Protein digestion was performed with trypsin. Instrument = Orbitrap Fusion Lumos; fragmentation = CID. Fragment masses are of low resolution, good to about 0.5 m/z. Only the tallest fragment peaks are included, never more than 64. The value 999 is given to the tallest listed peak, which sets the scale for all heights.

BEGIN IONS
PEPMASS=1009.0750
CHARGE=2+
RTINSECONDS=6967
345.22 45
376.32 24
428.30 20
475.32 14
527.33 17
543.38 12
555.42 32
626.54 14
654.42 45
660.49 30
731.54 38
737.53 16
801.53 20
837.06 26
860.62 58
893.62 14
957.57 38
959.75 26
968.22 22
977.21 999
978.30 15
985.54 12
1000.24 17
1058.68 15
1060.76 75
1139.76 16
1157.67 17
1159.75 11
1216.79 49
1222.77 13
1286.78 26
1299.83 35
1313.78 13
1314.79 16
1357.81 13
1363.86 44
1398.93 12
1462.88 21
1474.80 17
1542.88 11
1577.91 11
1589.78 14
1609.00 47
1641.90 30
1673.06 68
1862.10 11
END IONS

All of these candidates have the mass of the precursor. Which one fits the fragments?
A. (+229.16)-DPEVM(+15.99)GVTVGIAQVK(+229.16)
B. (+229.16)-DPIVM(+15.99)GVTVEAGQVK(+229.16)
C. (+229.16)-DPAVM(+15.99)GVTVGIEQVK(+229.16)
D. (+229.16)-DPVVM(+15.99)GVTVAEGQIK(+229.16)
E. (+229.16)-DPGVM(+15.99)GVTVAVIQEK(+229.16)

Selected: B, (+229.16)-DPIVM(+15.99)GVTVEAGQVK(+229.16). The b and y ions that match come to 7 for A, 24 for B, 7 for C, 5 for D and 5 for E.

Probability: 99%
Marked peaks:
376.32,y1
660.49,y4
731.54,y5
860.62,y6
959.75,y7
1060.76,y8
1216.79,y10
1363.86,y11
1462.88,y12
1673.06,y14
837.06,y14^2
345.22,b1
555.42,b3
654.42,b4
801.53,b5
957.57,b7
1058.68,b8
1157.67,b9
1286.78,b10
1357.81,b11
1542.88,b13
1641.90,b14